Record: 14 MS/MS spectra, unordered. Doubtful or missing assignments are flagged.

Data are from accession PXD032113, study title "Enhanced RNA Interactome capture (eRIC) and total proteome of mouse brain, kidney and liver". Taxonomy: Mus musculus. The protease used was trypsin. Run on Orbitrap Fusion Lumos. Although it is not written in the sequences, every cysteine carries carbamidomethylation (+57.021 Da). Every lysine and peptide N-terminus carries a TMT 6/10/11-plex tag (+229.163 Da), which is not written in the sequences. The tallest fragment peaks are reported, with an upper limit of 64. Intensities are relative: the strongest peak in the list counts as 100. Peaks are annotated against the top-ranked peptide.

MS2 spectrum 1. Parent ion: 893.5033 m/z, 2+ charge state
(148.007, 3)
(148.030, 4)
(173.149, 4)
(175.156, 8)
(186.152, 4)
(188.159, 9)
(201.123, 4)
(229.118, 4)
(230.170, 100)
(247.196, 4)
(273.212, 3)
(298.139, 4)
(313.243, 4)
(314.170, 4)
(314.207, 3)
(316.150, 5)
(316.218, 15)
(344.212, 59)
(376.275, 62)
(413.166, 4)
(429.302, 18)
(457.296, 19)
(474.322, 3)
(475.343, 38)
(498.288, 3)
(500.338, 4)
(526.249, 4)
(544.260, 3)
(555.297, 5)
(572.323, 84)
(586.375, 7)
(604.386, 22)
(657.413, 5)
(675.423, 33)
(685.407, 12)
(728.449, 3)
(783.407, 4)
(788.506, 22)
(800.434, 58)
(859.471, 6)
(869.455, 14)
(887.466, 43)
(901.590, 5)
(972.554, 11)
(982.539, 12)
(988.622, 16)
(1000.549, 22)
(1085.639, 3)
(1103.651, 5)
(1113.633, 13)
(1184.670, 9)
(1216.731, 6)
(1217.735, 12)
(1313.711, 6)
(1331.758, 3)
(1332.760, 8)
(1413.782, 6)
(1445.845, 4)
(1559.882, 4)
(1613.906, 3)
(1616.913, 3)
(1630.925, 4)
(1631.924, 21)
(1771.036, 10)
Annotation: 344.212 b1, 457.296 b2, 572.323 b3, 685.407 b4, 800.434 b5, 887.466 b6, 1000.549 b7, 1113.633 b8, 1184.670 b9, 1313.711 b10, 555.297 b3-NH3, 783.407 b5-NH3, 869.455 b6-H2O, 982.539 b7-H2O, 316.218 a1, 429.302 a2, 657.413 a4, 859.471 a6, 972.554 a7, 1085.639 a8, 201.123 int(SI), 229.118 int(LD), 298.139 int(LDS-H2O), 314.170 int(IAE), 314.207 int(SII), 316.150 int(LDS), 230.170 cleaved tag
Best hit: NLDLDSIIAEVRAQ (fairly confident)
Mods: only the fixed ones; Calculated mass: 1784.9835 Da; Backbone bonds with an ion: 10 of 13; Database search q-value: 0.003; Cleavage: one end was not made by the enzyme; Residues the ladder does not order: V11-Q14

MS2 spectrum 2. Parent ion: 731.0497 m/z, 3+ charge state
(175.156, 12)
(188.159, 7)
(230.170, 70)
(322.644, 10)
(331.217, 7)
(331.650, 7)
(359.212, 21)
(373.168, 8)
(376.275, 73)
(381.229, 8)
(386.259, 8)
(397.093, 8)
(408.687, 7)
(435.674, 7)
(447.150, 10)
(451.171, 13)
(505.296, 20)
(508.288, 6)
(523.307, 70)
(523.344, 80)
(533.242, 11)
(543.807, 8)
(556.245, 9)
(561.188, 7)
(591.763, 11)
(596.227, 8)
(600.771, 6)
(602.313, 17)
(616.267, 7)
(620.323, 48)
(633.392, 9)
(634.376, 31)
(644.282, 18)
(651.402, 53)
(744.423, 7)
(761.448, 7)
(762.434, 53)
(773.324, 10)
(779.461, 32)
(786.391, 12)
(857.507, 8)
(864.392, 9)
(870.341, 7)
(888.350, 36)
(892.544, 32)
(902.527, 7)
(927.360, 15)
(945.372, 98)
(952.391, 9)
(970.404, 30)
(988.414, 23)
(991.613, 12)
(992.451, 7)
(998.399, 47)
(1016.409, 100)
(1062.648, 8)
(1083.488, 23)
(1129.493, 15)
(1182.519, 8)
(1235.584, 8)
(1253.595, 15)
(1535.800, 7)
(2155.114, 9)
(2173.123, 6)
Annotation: 376.275 y1, 523.344 y2, 651.402 y3, 779.461 y4, 892.544 y5, 991.613 y6, 1062.648 y7, 359.212 b1, 620.323 b3, 773.324 b4, 888.350 b5, 945.372 b6, 1016.409 b7, 1129.493 b8, 633.392 y3-H2O, 634.376 y3-NH3, 761.448 y4-H2O, 762.434 y4-NH3, 602.313 b3-H2O, 870.341 b5-H2O, 927.360 b6-H2O, 998.399 b7-H2O, 1182.519 b9-H2O, 331.217 a1, 988.414 a7, 397.093 int(E[+23.9581]DGA), 230.170 cleaved tag
Best hit: EFNEDGALAVLQQFK + an aluminium ion in place of three protons (+23.958 Da) (site open) (fairly confident)

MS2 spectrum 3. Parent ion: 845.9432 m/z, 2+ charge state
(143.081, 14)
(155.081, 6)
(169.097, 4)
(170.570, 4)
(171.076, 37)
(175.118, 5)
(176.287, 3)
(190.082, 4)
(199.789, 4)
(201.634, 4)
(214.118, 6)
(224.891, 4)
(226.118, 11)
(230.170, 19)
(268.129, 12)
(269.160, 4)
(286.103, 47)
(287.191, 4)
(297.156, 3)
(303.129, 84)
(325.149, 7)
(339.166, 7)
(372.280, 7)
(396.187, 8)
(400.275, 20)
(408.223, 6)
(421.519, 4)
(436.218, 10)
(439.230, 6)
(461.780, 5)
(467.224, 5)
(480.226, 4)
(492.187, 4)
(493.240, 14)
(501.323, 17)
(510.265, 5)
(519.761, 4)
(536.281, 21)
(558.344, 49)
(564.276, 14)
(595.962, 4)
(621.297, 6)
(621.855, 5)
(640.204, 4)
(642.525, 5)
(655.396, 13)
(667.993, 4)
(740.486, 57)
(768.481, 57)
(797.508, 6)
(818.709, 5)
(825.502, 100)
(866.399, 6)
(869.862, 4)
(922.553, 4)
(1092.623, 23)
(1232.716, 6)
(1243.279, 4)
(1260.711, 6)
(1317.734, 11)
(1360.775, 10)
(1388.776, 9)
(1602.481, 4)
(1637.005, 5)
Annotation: 866.399 y10, 287.191 b1, 400.275 b2, 501.323 b3, 558.344 b4, 655.396 b5, 768.481 b6, 825.502 b7, 922.553 b8, 372.280 a2, 740.486 a6, 797.508 a7, 226.118 int(GPA), 297.156 int(PAGA), 230.170 cleaved tag
Best hit: GLTGPIGPPGPAGANGE (fairly confident)
Mods: only the fixed ones; Calculated mass: 1689.8889 Da; Backbone bonds with an ion: 8 of 16; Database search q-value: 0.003; Cleavage: one end was not made by the enzyme; Residues the ladder does not order: P9-E17

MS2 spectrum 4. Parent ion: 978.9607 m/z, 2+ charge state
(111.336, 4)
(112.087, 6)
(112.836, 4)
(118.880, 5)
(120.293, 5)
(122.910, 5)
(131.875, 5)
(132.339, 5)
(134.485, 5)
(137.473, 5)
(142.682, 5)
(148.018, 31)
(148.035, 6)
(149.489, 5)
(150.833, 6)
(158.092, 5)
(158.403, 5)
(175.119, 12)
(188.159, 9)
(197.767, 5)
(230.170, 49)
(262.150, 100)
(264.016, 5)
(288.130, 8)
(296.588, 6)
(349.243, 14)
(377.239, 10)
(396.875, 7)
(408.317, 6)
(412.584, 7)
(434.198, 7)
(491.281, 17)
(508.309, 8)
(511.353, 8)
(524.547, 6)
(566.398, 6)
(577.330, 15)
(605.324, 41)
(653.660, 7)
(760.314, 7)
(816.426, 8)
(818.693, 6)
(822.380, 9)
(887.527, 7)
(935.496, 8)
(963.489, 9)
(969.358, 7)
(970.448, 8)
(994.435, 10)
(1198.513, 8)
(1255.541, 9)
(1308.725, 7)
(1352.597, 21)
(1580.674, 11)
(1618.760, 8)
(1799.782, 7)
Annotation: 175.119 y1, 262.150 y2, 434.198 y4, 994.435 y10, 1198.513 y12, 1255.541 y13, 1352.597 y14, 1580.674 y17, 377.239 b1, 491.281 b3, 605.324 b4, 816.426 b7, 963.489 b8, 158.092 y1-NH3, 349.243 a1, 577.330 a4, 935.496 a8, 970.448 p-NH3++, 112.087 R-NH3 immonium, 230.170 cleaved tag
Best hit: FGGNPGGFGNQGGFGN[+0.9840]SR (confident)
Mods: deamidation on N16; Calculated mass: 1955.9077 Da; Backbone bonds with an ion: 10 of 17; Residues the ladder does not order: G9-F14, G15-N16

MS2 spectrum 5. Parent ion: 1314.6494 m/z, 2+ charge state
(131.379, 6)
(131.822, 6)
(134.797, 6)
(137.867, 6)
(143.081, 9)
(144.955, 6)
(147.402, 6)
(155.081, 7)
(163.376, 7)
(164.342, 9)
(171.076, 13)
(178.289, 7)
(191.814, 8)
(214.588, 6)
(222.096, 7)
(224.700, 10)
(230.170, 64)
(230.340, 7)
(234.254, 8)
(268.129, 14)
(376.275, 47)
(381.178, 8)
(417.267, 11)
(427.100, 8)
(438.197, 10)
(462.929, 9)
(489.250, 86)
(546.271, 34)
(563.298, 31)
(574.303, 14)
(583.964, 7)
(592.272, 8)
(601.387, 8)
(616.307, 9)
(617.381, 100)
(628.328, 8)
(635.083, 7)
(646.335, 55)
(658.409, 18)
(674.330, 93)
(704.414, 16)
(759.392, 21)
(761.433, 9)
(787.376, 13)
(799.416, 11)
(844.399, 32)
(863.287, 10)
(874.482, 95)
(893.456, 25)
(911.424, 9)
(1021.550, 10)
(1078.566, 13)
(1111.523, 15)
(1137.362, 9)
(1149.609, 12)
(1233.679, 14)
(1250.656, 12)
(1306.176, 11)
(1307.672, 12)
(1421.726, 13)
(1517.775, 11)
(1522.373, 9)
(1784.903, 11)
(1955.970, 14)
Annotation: 376.275 y1, 617.381 y4, 704.414 y5, 761.433 y6, 874.482 y7, 1021.550 y8, 1078.566 y9, 1149.609 y10, 1250.656 y11, 1307.672 y12, 1517.775 y14, 759.392 y14++, 1784.903 y17, 489.250 b3, 546.271 b4, 674.330 b5, 787.376 b6, 844.399 b7, 1111.523 b10, 646.335 a5, 143.081 int(P[+15.9949]G-CO), 155.081 int(GP), 171.076 int(P[+15.9949]G), 268.129 int(P[+15.9949]GP), 381.178 int(P[+15.9949]GPP[+15.9949]), 438.197 int(P[+15.9949]GPP[+15.9949]G), 230.170 cleaved tag
Best hit: GSDGQP[+15.9949]GPP[+15.9949]GPP[+15.9949]GTAGFP[+15.9949]GSP[+15.9949]GAK (leaning)

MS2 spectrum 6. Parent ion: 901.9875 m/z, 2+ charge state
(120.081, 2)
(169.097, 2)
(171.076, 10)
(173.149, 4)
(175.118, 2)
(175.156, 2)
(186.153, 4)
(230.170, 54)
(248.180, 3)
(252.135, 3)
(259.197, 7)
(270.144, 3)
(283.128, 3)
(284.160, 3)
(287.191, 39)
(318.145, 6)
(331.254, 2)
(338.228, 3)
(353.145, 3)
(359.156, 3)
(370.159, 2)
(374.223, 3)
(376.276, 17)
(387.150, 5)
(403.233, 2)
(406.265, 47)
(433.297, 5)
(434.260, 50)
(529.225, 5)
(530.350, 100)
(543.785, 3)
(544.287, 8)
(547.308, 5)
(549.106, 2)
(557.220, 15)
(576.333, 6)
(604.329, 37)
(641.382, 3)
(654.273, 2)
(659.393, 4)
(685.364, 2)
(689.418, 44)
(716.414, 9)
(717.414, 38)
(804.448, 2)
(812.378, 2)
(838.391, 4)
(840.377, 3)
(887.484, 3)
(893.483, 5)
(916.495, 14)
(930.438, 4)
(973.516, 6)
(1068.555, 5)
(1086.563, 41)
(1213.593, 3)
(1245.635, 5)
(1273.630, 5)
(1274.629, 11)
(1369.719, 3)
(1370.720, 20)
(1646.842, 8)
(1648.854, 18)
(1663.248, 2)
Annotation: 376.276 y1, 433.297 y2, 530.350 y3, 659.393 y4, 716.414 y5, 916.495 y7, 973.516 y8, 1086.563 y9, 543.785 y9++, 1369.719 y12, 685.364 y12++, 287.191 b1, 434.260 b2, 547.308 b3, 604.329 b4, 717.414 b5, 887.484 b7, 1273.630 b11, 641.382 y4-H2O, 1068.555 y9-H2O, 259.197 a1, 406.265 a2, 576.333 a4, 689.418 a5, 1245.635 a11, 893.483 p-NH3++, 171.076 int(P[+15.9949]G), 284.160 int(P[+15.9949]GL), 318.145 int(FP[+15.9949]G), 387.150 int(P[+15.9949]SGE), 557.220 int(P[+15.9949]GP[+15.9949]SGE), 120.081 F immonium, 230.170 cleaved tag
Best hit: GFP[+15.9949]GLP[+15.9949]GP[+15.9949]SGEPGK (leaning)

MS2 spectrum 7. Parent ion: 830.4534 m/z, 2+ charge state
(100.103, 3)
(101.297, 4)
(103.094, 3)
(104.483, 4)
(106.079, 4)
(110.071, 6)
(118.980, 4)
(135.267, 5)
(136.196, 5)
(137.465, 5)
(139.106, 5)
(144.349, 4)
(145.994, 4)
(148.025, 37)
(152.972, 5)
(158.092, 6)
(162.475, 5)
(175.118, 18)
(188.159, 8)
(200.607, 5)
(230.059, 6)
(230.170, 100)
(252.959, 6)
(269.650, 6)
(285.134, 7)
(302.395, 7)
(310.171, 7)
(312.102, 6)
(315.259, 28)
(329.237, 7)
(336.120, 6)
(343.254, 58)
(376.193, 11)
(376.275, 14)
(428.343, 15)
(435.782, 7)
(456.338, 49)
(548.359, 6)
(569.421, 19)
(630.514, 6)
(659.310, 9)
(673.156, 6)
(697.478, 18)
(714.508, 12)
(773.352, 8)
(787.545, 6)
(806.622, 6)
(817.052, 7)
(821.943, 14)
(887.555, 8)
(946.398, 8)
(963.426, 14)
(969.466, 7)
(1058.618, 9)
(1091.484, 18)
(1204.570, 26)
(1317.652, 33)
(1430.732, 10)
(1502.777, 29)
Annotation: 175.118 y1, 376.193 y3, 659.310 y6, 773.352 y7, 963.426 y8, 1091.484 y9, 1204.570 y10, 1317.652 y11, 343.254 b1, 456.338 b2, 569.421 b3, 697.478 b4, 887.555 b5, 1058.618 b7, 158.092 y1-NH3, 946.398 y8-NH3, 315.259 a1, 428.343 a2, 821.943 p-NH3++, 230.170 cleaved tag
Best hit: LIIQW[+3.9949]NGPESNR (fairly confident)
Mods: oxidation to kynurenine on W5; Calculated mass: 1658.8943 Da; Backbone bonds with an ion: 9 of 11; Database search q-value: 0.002; Residues the ladder does not order: P8-E9, S10-N11

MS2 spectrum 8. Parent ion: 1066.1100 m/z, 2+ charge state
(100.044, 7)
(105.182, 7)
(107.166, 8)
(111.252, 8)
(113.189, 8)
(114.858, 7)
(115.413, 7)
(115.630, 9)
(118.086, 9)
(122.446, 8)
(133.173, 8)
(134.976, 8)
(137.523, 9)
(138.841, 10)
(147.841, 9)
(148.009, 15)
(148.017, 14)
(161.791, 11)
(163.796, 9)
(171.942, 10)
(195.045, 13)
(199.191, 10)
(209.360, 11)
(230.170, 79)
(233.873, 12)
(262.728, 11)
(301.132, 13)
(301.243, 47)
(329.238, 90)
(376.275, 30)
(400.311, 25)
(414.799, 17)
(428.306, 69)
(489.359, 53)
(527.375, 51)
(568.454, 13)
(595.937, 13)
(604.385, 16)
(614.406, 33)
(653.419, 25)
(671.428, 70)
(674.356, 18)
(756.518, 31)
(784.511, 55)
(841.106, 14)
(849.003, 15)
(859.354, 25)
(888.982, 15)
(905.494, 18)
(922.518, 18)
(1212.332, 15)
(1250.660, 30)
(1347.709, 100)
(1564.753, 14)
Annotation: 376.275 y1, 489.359 y2, 604.385 y3, 922.518 y5, 1250.660 y9, 1347.709 y10, 674.356 y10++, 329.238 b1, 428.306 b2, 527.375 b3, 614.406 b4, 671.428 b5, 784.511 b6, 905.494 y5-NH3, 653.419 b5-H2O, 301.243 a1, 400.311 a2, 756.518 a6, 230.170 cleaved tag
Best hit: VVVSGLPPSGSW[+3.9949]QDLK (fairly confident)
Mods: oxidation to kynurenine on W12; Calculated mass: 2130.2091 Da; Backbone bonds with an ion: 11 of 15; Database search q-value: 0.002; Residues the ladder does not order: P8-S11, W12-Q13

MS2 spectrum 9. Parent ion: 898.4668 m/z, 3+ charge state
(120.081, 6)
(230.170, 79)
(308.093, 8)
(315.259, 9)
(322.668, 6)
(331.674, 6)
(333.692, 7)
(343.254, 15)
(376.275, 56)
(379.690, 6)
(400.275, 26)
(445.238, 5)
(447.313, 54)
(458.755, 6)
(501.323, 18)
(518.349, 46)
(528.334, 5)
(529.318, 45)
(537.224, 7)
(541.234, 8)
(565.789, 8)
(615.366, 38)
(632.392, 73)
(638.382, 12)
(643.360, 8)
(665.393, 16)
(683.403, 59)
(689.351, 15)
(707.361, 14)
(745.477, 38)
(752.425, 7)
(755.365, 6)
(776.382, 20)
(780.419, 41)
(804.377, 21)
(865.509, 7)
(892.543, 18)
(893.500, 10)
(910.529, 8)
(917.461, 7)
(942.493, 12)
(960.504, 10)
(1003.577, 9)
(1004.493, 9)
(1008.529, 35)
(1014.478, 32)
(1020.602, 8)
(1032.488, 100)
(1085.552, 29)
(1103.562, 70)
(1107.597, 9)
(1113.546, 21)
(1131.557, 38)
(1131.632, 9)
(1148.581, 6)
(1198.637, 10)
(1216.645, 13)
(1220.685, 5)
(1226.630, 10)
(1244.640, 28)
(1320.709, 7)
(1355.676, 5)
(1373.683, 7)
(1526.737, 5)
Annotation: 376.275 y1, 447.313 y2, 518.349 y3, 632.392 y4, 745.477 y5, 892.543 y6, 1020.602 y7, 1320.709 y10, 343.254 b1, 400.275 b2, 529.318 b3, 333.692 b4++, 780.419 b5, 893.500 b6, 1032.488 b7, 1131.557 b8, 1244.640 b9, 1373.683 b10, 615.366 y4-NH3, 1003.577 y7-NH3, 1131.632 y8-H2O, 1014.478 b7-H2O, 1113.546 b8-H2O, 1226.630 b9-H2O, 1355.676 b10-H2O, 1526.737 b12-H2O, 315.259 a1, 501.323 a3, 752.425 a5, 865.509 a6, 1004.493 a7, 1103.562 a8, 1216.645 a9, 120.081 F immonium, 230.170 cleaved tag
Best hit: LGEHNIDVLEGNEQFINAAK and an aluminium ion in place of three protons (+23.958 Da), position not fixed by the fragments (fairly confident)

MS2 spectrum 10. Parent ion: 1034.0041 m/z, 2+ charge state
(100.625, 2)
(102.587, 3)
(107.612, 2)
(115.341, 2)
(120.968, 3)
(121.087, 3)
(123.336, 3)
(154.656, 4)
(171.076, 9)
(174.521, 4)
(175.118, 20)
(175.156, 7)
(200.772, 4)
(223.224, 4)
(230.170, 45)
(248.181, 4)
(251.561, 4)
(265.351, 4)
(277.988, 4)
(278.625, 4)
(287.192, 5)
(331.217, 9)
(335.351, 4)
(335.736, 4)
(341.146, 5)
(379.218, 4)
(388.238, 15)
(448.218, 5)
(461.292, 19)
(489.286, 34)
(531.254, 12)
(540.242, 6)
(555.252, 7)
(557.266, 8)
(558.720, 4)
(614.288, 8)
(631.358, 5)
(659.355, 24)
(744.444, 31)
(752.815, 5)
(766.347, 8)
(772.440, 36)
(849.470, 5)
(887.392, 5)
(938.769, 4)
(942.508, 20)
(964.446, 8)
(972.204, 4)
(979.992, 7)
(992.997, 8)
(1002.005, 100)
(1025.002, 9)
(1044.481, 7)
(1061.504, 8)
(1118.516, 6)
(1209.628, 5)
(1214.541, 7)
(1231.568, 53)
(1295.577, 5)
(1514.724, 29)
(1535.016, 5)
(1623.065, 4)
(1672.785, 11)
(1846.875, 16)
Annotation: 175.118 y1, 557.266 y5, 614.288 y6, 1295.577 y13, 331.217 b1, 388.238 b2, 489.286 b3, 659.355 b5, 772.440 b6, 942.508 b8, 1209.628 b11, 540.242 y5-NH3, 964.446 y10-CH4SO, 1061.504 y11-CH4SO, 1118.516 y12-CH4SO, 1231.568 y13-CH4SO, 1514.724 y16-CH4SO, 1672.785 y18-CH4SO, 461.292 a3, 631.358 a5, 744.444 a6, 1002.005 p-CH4SO++, 1025.002 p-H2O++, 230.170 cleaved tag
Best hit: TGTP[+15.9949]GLP[+15.9949]GPP[+15.9949]GPM[+15.9949]GPP[+15.9949]GDR (tentative); else TGTP[+15.9949]GLP[+15.9949]GPP[+15.9949]GP[+15.9949]MGPP[+15.9949]GDR (doubtful)
Positional isomers that this scan does not fully resolve.

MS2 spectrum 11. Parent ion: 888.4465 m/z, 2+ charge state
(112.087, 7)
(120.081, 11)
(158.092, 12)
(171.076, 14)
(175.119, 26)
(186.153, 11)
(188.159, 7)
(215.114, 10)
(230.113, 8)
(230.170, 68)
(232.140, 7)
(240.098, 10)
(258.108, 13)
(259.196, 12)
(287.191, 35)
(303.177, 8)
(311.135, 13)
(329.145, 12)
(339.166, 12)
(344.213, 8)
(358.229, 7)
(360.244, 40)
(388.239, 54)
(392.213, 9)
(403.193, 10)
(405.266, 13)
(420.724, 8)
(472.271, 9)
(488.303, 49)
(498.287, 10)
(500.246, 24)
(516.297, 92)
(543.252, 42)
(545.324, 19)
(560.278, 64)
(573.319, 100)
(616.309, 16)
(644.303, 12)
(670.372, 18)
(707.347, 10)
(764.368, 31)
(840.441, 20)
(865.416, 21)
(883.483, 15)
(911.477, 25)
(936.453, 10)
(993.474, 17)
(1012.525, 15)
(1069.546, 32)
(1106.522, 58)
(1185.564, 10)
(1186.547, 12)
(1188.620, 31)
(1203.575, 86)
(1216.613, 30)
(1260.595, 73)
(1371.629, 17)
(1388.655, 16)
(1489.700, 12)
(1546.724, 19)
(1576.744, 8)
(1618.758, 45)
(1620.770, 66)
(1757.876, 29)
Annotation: 175.119 y1, 232.140 y2, 303.177 y3, 560.278 y6, 707.347 y7, 764.368 y8, 865.416 y9, 936.453 y10, 993.474 y11, 1106.522 y12, 1203.575 y13, 1260.595 y14, 1388.655 y15, 1489.700 y16, 287.191 b1, 388.239 b2, 516.297 b3, 573.319 b4, 670.372 b5, 840.441 b7, 911.477 b8, 1012.525 b9, 1069.546 b10, 1216.613 b11, 158.092 y1-NH3, 215.114 y2-NH3, 543.252 y6-NH3, 1185.564 y13-H2O, 1186.547 y13-NH3, 1371.629 y15-NH3, 498.287 b3-H2O, 259.196 a1, 360.244 a2, 488.303 a3, 545.324 a4, 883.483 a8, 1188.620 a11, 171.076 int(P[+15.9949]G), 230.113 int(TQ), 240.098 int(P[+15.9949]GS-H2O), 258.108 int(P[+15.9949]GS), 329.145 int(P[+15.9949]GSA), 339.166 int(PP[+15.9949]GA), 112.087 R-NH3 immonium, 120.081 F immonium, 230.170 cleaved tag
Best hit: GTQGPP[+15.9949]GATGFP[+15.9949]GSAGR (leaning)

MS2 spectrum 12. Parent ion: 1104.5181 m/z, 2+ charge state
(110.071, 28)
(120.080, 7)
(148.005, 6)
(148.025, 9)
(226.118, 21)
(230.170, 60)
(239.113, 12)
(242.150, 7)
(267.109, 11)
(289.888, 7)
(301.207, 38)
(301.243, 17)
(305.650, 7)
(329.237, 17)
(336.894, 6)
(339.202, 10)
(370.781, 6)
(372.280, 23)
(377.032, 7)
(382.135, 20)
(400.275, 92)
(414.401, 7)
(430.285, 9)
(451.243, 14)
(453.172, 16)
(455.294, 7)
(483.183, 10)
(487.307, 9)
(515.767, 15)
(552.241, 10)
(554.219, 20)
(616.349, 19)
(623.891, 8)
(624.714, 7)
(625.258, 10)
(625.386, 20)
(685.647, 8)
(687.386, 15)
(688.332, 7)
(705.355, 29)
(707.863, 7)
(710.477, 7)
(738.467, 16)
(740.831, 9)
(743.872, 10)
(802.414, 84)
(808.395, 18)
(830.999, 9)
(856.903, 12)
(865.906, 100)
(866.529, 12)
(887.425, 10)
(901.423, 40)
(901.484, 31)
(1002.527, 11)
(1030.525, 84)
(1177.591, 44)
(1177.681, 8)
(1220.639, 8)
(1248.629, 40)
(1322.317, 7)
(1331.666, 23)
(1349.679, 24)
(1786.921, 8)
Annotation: 329.237 b1, 430.285 b2, 487.307 b3, 616.349 b4, 687.386 b5, 802.414 b6, 901.484 b7, 1030.525 b8, 1177.591 b9, 1248.629 b10, 1349.679 b11, 743.872 b12++, 808.395 b13++, 865.906 b14++, 901.423 b15++, 1331.666 b11-H2O, 856.903 b14-H2O++, 301.243 a1, 1002.527 a8, 1220.639 a10, 239.113 int(TH), 242.150 int(AVA), 267.109 int(HE), 382.135 int(HED), 453.172 int(HEDA), 483.183 int(THED), 110.071 H immonium, 120.080 F immonium, 230.170 cleaved tag
Best hit: VTGEADVEFATHEDAVAAM[+15.9949] (confident)
Mods: oxidation on M19; Calculated mass: 2207.0255 Da; Backbone bonds with an ion: 15 of 18; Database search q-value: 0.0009; Cleavage: one end was not made by the enzyme; Residues the ladder does not order: V16-M19

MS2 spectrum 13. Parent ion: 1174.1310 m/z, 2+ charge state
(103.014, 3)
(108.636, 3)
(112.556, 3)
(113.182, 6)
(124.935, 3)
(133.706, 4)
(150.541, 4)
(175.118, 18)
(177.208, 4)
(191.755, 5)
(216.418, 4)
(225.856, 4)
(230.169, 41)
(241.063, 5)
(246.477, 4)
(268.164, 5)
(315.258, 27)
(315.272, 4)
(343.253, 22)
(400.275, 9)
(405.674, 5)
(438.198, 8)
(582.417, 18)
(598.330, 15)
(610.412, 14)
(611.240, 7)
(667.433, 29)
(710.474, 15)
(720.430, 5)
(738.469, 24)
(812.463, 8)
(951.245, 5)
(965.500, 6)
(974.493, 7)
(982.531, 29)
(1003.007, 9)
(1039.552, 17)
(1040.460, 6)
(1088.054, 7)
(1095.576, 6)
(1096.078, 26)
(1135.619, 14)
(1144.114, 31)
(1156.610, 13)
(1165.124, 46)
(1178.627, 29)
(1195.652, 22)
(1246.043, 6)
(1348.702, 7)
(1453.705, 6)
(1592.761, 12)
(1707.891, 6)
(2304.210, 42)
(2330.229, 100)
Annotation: 175.118 y1, 812.463 y8, 982.531 y10, 1195.652 y12, 598.330 y12++, 974.493 y20++, 1003.007 y21++, 343.253 b1, 400.275 b2, 610.412 b4, 667.433 b5, 738.469 b6, 965.500 y10-NH3, 1178.627 y12-NH3, 1592.761 y16-NH3, 1348.702 b12-NH3, 315.258 a1, 582.417 a4, 710.474 a6, 1165.124 p-H2O++, 268.164 int(GPL), 438.198 int(P[+15.9949]GPP[+15.9949]G), 230.169 cleaved tag
Best hit: LGPLGAP[+15.9949]GEDGRP[+15.9949]GPP[+15.9949]GSIGIR (doubtful)

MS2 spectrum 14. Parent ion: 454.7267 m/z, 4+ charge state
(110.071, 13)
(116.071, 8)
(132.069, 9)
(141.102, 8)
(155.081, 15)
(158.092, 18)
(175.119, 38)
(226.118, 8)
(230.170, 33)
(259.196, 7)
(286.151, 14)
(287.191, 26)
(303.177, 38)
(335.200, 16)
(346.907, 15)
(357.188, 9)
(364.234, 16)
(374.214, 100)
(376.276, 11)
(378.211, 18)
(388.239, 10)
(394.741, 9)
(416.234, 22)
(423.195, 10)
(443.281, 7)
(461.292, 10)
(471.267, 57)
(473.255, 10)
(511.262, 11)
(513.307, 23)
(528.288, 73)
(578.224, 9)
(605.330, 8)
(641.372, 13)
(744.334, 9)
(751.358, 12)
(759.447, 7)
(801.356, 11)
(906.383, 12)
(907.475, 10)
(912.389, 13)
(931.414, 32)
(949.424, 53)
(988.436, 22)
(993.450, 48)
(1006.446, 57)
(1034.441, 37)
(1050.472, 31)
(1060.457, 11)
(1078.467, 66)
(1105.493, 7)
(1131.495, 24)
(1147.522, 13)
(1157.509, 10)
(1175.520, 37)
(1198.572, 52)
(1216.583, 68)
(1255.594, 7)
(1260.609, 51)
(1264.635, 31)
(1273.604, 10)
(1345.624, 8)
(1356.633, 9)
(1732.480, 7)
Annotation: 175.119 y1, 303.177 y3, 374.214 y4, 471.267 y5, 528.288 y6, 287.191 b1, 416.234 b2, 1198.572 b11, 158.092 y1-NH3, 286.151 y3-NH3, 357.188 y4-NH3, 511.262 y6-NH3, 259.196 a1, 388.239 a2, 226.118 int(GPA), 230.170 cleaved tag
Best hit: GEAGAQGPM[+15.9949]GPSGPAGAR via the M+3 peak (tentative); else GEAGAQGPMGP[+15.9949]SGPAGAR via the M+3 peak (doubtful); else GEAGAQGP[+15.9949]MGPSGPAGAR via the M+3 peak (doubtful); else GEAGAQ[+0.9840]GPM[+15.9949]GPSGPAGAR via the M+2 peak (doubtful)